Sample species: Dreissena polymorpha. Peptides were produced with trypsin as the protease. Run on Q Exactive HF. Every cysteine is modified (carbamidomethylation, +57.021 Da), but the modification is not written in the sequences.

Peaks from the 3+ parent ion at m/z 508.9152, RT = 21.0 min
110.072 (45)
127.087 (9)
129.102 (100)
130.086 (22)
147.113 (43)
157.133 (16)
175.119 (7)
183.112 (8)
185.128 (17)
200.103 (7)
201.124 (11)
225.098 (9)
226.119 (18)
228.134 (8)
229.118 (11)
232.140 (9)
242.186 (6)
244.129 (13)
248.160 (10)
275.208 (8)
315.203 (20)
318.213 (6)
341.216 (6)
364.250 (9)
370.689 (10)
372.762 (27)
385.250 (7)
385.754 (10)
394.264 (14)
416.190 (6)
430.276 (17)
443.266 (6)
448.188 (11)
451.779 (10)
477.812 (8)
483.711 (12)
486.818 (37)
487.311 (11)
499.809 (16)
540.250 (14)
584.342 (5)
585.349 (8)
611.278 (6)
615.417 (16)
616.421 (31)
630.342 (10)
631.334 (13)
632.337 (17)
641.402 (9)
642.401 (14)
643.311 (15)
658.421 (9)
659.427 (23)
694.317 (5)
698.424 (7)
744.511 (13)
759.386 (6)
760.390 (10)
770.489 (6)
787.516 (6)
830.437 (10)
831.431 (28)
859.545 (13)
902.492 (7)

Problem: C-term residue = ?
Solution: Lysine, written K.

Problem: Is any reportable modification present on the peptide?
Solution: Yes, the peptide has oxidation on M7.

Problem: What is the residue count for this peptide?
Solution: Its length is 14 residues.

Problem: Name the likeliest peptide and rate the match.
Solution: HSSVEAM(+15.99)HAIMPAK (prob. 95%)

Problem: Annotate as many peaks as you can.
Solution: imm. H = 110.072, y1-H2O = 129.102, y1-NH3 = 130.086, y1 = 147.113, y2-NH3 = 201.124, b2 = 225.098, y3 = 315.203, b8++ = 448.188, b9++ = 483.711, b6 = 611.278, b7-CH4SO = 694.317

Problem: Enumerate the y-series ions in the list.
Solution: y1 and y3.

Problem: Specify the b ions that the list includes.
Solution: b2, b6, b8 and b9.

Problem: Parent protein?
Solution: Vitellogenin domain-containing protein (DPMN_192633, A0A9D4BFA6), residues 372 to 385.

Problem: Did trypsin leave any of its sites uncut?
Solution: The peptide contains none.